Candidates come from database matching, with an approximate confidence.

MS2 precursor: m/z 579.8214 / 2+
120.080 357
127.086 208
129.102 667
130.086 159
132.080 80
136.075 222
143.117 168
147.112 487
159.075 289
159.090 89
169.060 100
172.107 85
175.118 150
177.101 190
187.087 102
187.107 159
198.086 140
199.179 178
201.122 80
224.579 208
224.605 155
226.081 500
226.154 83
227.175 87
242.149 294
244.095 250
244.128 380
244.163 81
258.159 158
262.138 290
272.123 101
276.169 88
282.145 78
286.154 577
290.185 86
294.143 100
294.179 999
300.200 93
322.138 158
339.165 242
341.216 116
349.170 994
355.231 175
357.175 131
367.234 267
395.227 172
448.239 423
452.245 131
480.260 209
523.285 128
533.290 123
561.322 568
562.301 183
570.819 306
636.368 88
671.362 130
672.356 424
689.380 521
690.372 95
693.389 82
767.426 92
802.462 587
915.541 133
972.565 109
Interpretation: E[+57.0215]GLLQLVSDK 0.75 or [+57.0215]-EGLLQLVSDK 0.10
Peak annotations for the first candidate:
mz,ion
147.112,y1
262.138,y2
349.170,y3
448.239,y4
561.322,y5
689.380,y6
802.462,y7
915.541,y8
972.565,y9
244.095,b2
357.175,b3
129.102,y1-H2O
130.086,y1-NH3
244.128,y2-H2O
671.362,y6-H2O
672.356,y6-NH3
226.081,b2-H2O
339.165,b3-H2O
452.245,b4-H2O
693.389,b6-H2O
159.075,a1
570.819,precursor-H2O++
187.107,internal VS
199.179,internal LL-CO
227.175,internal LL
242.149,internal LQ
341.216,internal QLV
355.231,internal LLQ

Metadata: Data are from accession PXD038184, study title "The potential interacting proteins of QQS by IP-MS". This one is from Arabidopsis thaliana. Conditions of this sample: material: anthers; time: flower stage 12-15; extract: immunoprecipitate. Proteins were cut into peptides with trypsin. How were the spectra acquired? On LTQ, using HCD.